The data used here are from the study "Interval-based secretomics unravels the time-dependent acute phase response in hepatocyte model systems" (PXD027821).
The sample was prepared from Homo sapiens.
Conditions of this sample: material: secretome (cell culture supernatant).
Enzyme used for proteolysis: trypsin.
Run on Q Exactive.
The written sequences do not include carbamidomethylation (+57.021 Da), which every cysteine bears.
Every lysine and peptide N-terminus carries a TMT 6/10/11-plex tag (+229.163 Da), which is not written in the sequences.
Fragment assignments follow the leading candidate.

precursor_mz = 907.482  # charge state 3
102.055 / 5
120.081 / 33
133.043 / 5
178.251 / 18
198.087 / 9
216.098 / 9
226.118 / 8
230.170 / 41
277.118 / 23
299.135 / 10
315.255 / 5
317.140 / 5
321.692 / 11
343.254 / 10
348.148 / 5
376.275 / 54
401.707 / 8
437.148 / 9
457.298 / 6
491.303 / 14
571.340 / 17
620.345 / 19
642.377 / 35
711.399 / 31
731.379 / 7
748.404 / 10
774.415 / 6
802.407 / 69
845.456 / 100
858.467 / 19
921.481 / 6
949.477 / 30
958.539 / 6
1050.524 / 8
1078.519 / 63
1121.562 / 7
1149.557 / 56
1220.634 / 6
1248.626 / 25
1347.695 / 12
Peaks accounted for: {"376.275": "y1", "491.303": "y2", "620.345": "y3", "748.404": "y4", "845.456": "y5", "958.539": "y6", "343.254": "b1", "457.298": "b2", "571.340": "b3", "642.377": "b4", "802.407": "b5", "949.477": "b6", "1078.519": "b7", "1149.557": "b8", "1248.626": "b9", "1347.695": "b10", "731.379": "y4-17", "774.415": "a5", "921.481": "a6", "1050.524": "a7", "1121.562": "a8", "1220.634": "a9", "198.087": "TN-18 internal", "216.098": "TN internal", "226.118": "PQ internal", "277.118": "FE internal", "437.148": "CFE internal", "102.055": "immonium E", "120.081": "immonium F", "133.043": "immonium C(cam)", "230.170": "tag ion"}
Proposed peptides:
1. INNACFEAVVVTNTIPQEDK, 99%
Molecular formula: C113[13C]8H196N28[15N]2O38S; Theoretical neutral mass: 2719.4257 Da; Matched intensity: 86%; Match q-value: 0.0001; Source protein: Ribose-phosphate pyrophosphokinase 1 (PRPS1, P60891); Observed mass: 2719.424 Da; Order not fixed by the main ion series: V11-T14